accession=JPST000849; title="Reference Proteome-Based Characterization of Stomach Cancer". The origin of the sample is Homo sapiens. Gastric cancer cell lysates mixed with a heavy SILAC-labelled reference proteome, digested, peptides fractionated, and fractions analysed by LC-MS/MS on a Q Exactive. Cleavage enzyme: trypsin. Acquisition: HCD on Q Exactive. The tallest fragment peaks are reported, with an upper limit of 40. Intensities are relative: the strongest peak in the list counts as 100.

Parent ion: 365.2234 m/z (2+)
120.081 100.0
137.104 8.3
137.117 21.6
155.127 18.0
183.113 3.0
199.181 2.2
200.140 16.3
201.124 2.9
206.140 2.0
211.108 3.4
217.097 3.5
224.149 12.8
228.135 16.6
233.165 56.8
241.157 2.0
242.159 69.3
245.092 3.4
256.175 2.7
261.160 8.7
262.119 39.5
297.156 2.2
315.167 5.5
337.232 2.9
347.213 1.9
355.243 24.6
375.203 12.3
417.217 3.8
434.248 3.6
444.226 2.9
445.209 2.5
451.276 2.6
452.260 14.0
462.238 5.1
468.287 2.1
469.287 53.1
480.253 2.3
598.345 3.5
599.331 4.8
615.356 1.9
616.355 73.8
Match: FLLGGSK[Label:13C(6)15N(2)]
Est. probability: 55%
Alternative assignments: LFLGGSK[Label:13C(6)15N(2)], probability 35%
Two adjacent residues could be the other way round.
Labelled peaks for the leading candidate:
120.081 100.0 Imm-F
137.104 8.3 unassigned
137.117 21.6 y1-H2O
155.127 18.0 y1
183.113 3.0 unassigned
199.181 2.2 unassigned
200.140 16.3 unassigned
201.124 2.9 unassigned
206.140 2.0 unassigned
211.108 3.4 unassigned
217.097 3.5 unassigned
224.149 12.8 y2-H2O
228.135 16.6 internal LGG
233.165 56.8 a2
241.157 2.0 unassigned
242.159 69.3 y2
245.092 3.4 unassigned
256.175 2.7 unassigned
261.160 8.7 b2
262.119 39.5 unassigned
297.156 2.2 unassigned
315.167 5.5 internal LGGS
337.232 2.9 unassigned
347.213 1.9 unassigned
355.243 24.6 unassigned
375.203 12.3 unassigned
417.217 3.8 unassigned
434.248 3.6 unassigned
444.226 2.9 unassigned
445.209 2.5 unassigned
451.276 2.6 y5-H2O
452.260 14.0 y5-NH3
462.238 5.1 unassigned
468.287 2.1 unassigned
469.287 53.1 y5
480.253 2.3 unassigned
598.345 3.5 unassigned
599.331 4.8 unassigned
615.356 1.9 unassigned
616.355 73.8 unassigned